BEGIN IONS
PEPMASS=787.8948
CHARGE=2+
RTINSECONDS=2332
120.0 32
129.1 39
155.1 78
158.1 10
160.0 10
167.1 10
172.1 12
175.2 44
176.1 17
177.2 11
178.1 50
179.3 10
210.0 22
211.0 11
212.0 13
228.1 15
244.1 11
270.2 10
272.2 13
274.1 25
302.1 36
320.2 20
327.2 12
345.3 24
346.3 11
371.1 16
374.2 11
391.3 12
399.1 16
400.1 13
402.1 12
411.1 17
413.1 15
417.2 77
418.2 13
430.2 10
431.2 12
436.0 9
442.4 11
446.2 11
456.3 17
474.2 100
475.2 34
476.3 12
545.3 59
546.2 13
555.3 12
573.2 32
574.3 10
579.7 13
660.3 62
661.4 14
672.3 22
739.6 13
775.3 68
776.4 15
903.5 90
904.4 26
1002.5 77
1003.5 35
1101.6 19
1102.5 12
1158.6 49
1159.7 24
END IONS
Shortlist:
1. PGFDGVVKDADEAVR (almost certain)
Modifications: none; Elemental formula: C68H107N19O24; Error: +0.9 ppm; Explained intensity: 70%; Bond coverage: 11 of 14; Species: Rattus norvegicus; Neutral mass: 1573.775 Da; Specificity: one end was not made by the enzyme; Stretches of unproven order: A10-E12, A13-V14
Fragment annotation:
120.0	F immonium
155.1	b2
158.1	y1-NH3
175.2	y1
274.1	a3 or y2
302.1	b3
327.2	y3-H2O
345.3	y3
399.1	b4-H2O
417.2	b4
418.2	b4 13C
446.2	a5
456.3	y4-H2O or b5-H2O
474.2	y4 or b5
545.3	a6
573.2	b6
574.3	b6 13C
579.7	y11²⁺
660.3	y6
661.4	y6 13C
672.3	b7
739.6	y14²⁺
775.3	y7
776.4	y7 13C
903.5	y8
904.4	y8 13C
1002.5	y9
1003.5	y9 13C
1101.6	y10
1102.5	y10 13C
1158.6	y11
1159.7	y11 13C

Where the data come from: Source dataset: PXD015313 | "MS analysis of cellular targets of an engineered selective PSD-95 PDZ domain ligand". The sample was obtained from Rattus norvegicus. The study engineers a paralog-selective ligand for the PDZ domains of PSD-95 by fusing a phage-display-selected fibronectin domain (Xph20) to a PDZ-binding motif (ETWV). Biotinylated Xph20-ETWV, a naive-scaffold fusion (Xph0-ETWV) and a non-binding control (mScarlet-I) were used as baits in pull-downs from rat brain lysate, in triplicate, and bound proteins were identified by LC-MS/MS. Experimental condition: strain: Sprague-Dawley; material: brain lysate pull-down; extract: streptavidin pull-down, in-gel tryptic digest. The protease here was trypsin. Spectra from Orbitrap Fusion Lumos, fragmentation method HCD. MS2 resolution: low (0.5 m/z tolerance).